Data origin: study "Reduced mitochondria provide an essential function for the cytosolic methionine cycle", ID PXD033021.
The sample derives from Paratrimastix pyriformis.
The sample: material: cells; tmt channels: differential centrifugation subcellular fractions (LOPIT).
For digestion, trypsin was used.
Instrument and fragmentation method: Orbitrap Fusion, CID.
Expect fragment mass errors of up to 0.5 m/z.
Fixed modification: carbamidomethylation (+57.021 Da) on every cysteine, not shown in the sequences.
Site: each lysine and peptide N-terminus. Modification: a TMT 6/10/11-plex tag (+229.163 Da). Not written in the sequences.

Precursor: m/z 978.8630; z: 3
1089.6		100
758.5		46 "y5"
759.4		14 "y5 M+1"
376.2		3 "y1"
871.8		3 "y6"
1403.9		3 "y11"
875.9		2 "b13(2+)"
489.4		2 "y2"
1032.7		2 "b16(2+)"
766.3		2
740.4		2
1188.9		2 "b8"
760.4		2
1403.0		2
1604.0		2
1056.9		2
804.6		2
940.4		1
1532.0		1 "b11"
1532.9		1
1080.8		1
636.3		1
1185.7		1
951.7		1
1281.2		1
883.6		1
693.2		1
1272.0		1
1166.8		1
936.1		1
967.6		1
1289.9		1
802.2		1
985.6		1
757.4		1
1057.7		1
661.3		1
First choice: FLLNSPWTTIEAM[+15.9949]EANLPGDLK
Confidence: 0.99
Modified residues: oxidation on M13; Elemental formula: C128[13C]8H214N28[15N]2O39S; Precursor error: +2.0 ppm; Share of listed intensity explained: 37%; Bond coverage: 7 of 21; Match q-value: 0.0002